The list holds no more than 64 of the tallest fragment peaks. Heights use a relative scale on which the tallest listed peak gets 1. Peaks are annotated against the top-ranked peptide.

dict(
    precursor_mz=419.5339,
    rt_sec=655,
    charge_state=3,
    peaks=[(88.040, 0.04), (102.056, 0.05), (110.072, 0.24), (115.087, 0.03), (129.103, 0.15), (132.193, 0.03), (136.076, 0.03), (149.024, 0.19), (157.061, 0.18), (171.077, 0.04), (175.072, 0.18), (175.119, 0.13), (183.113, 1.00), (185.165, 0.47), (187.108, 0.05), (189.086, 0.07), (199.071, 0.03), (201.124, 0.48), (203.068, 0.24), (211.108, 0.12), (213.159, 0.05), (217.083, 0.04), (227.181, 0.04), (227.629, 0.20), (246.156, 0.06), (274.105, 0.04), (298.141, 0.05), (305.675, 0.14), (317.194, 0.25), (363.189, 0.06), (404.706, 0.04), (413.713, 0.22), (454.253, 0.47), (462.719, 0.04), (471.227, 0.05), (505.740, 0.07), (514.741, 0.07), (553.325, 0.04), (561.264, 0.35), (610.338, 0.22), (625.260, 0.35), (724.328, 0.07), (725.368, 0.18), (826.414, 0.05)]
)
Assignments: 88.040 imm(D), 102.056 a1, 110.072 imm(H), 175.072 int(SD-CO), 175.119 y1, 187.108 int(VS), 189.086 int(DT-CO), 199.071 int(DT-H2O), 201.124 a2, 203.068 int(SD), 211.108 b2-H2O, 217.083 int(DT), 227.629 y4++, 246.156 y2, 274.105 int(TDG), 298.141 b3-H2O, 305.675 y6++, 317.194 y3, 363.189 y7++, 404.706 y8-H2O++, 413.713 y8++, 454.253 y4, 462.719 y9-NH3++, 471.227 y9++, 505.740 y10-H2O++, 514.741 y10++, 553.325 y5, 610.338 y6, 725.368 y7, 826.414 y8
Sequence: EVSDTDGVHAAR [0.99]
Elemental formula: C50H81N17O21
Monoisotopic mass: 1255.5793 Da
Explained intensity: 57%
Cleavages seen: 10 of 11
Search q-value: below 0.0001
Protein's organism: Paracoccus denitrificans
Measured neutral mass: 1255.580 Da

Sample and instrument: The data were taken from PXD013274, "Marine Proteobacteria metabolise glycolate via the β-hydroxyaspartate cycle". Sample origin: Paracoccus denitrificans PD1222. The sample: strain: PD1222; material: cells; time: mid-exponential phase; extract: SDS lysate, tryptic peptides (SP3). Proteins were digested with trypsin. Mass spectrometer used: Q Exactive.